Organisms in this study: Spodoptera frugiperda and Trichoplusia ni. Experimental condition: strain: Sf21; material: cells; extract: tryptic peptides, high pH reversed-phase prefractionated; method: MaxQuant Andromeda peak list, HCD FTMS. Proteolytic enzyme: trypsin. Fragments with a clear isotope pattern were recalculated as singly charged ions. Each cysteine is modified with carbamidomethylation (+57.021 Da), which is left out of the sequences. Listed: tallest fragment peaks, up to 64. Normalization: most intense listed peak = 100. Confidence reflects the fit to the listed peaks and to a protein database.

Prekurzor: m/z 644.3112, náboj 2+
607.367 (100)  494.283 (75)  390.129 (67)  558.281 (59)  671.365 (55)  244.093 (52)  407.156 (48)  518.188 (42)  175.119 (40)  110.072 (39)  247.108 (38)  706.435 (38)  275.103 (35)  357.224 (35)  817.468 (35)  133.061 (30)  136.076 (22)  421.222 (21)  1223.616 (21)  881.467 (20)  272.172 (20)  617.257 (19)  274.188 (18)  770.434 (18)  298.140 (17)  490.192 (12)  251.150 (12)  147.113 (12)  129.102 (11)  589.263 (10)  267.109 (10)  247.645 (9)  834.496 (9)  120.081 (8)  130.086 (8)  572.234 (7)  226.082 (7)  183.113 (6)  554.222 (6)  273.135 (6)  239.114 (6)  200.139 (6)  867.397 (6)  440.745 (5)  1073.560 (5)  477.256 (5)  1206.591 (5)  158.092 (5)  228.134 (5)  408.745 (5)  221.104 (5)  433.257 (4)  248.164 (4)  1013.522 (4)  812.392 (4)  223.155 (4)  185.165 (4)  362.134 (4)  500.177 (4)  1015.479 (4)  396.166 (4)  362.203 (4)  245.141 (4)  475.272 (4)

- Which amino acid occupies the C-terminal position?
  R = arginine.

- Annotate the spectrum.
  * 175.119 = y1
* 274.188 = y2
* 421.222 = y3
* 558.281 = y4
* 671.365 = y5
* 770.434 = y6
* 1013.522 = y8
* 275.103 = b2
* 390.129 = b3
* 518.188 = b4
* 617.257 = b5
* 867.397 = b7
* 158.092 = y1-NH3
* 357.224 = y3-CH4SO
* 494.283 = y4-CH4SO
* 607.367 = y5-CH4SO
* 706.435 = y6-CH4SO
* 834.496 = y7-CH4SO
* 881.467 = y7-NH3
* 500.177 = b4-H2O
* 247.108 = a2
* 362.134 = a3
* 490.192 = a4
* 589.263 = a5
* 200.139 = QV-CO internal
* 223.155 = LH-CO internal
* 228.134 = QV internal
* 244.093 = DQ internal
* 251.150 = LH internal
* 407.156 = YDQ internal
* 110.072 = immonium H
* 136.076 = immonium Y

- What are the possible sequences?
  (pyro)-QYDQVLHM(ox)VR
Probability: 99%

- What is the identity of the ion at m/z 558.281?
  m/z 558.281 is labelled y4, which refers to the last 4 residues (HMVR), charge 1+.

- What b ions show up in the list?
  b2, b3, b4, b5 and b7.

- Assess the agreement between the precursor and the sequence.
  The theoretical value, m/z 644.3112, yields a relative error of +0.1 ppm.